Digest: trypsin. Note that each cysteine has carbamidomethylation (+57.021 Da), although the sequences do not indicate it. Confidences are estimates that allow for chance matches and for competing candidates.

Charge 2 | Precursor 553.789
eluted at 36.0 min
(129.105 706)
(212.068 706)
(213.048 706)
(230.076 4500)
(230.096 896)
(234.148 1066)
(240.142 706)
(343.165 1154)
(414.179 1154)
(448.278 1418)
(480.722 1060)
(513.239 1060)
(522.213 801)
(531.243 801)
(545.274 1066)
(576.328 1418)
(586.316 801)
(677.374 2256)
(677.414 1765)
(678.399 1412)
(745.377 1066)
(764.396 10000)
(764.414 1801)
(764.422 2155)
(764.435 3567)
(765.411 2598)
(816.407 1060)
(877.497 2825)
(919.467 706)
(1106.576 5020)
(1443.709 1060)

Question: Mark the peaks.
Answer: 234.148 (y2); 448.278 (y4); 576.328 (y6); 677.374 (y7); 764.414 (y8); 877.497 (y9); 230.076 (b2); 343.165 (b3); 531.243 (b5); 212.068 (b2-H2O); 213.048 (b2-NH3); 513.239 (b5-H2O); 545.274 (p-NH3++)

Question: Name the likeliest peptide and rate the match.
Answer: DNISTAGTLSK (confidence 0.99)

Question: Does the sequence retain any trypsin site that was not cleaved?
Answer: Zero missed sites.